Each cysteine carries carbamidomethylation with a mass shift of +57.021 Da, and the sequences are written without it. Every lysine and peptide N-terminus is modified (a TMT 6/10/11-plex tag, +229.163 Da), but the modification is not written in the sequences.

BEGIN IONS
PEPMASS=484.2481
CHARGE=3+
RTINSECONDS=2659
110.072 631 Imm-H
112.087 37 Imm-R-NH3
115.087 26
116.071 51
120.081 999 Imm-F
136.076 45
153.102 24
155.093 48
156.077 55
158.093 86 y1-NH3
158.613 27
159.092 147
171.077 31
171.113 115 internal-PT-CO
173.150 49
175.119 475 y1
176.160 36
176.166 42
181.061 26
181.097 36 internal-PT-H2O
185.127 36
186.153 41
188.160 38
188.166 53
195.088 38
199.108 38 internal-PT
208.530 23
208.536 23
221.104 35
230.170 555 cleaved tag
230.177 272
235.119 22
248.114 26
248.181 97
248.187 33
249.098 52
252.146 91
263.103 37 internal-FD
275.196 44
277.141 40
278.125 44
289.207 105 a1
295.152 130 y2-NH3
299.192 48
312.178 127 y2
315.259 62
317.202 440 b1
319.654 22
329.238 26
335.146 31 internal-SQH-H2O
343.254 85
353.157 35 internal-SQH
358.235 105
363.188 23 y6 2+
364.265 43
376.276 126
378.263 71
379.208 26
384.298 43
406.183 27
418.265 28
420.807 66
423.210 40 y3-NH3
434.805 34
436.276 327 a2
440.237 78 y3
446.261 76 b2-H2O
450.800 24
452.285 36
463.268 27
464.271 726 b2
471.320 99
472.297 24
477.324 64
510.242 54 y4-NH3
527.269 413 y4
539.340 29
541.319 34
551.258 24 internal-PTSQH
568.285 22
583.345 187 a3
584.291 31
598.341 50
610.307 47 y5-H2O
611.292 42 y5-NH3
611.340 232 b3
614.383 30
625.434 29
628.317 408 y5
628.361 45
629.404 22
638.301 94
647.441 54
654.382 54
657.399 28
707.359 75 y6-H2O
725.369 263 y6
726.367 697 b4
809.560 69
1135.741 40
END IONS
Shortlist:
1) SFFDPTSQHR, probability 99%
Modified residues: only the fixed ones | Elemental formula: C62[13C]4H96N17[15N]O19 | Calculated monoisotopic mass: 1449.7204 Da | Precursor mass error: +1.4 ppm | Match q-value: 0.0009 | Source protein: Zinc finger C3HC-type protein 1 (ZC3HC1, Q86WB0) | Precursor neutral mass: 1449.722 Da

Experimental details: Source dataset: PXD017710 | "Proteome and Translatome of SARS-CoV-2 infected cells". The sample derives from Homo sapiens. Conditions of this sample: run type: fraction series; material: cells; fraction: 8. Digestion: trypsin. Instrument and fragmentation method: Q Exactive HF, HCD.